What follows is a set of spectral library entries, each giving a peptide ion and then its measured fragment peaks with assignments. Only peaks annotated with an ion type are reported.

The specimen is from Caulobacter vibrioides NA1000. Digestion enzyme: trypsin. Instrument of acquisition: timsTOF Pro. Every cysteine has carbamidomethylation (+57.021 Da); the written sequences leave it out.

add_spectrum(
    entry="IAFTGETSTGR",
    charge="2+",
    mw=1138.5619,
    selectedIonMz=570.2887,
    ms2=[(221.128, 40, "int FT-CO"), (249.123, 37, "int FT"), (288.119, 13, "int TGE"), (306.145, 13, "int FTG"), (316.163, 13, "y(3)-NH3"), (320.161, 61, "int AFT"), (332.197, 74, "b(3)"), (389.168, 14, "int TGET"), (403.189, 21, "y(4)-NH3"), (405.249, 11, "a(4)"), (415.232, 32, "b(4)-H2O"), (420.220, 104, "y(4)"), (433.245, 45, "b(4)"), (503.254, 14, "y(5)-H2O"), (521.268, 336, "y(5)"), (650.309, 178, "y(6)"), (689.320, 40, "y(7)-H2O"), (707.330, 1000, "y(7)"), (790.367, 30, "y(8)-H2O"), (808.378, 865, "y(8)"), (937.437, 169, "y(9)-H2O"), (955.447, 677, "y(9)"), (1008.475, 209, "y(10)-H2O"), (1026.484, 271, "y(10)")]
)
How sure: 99%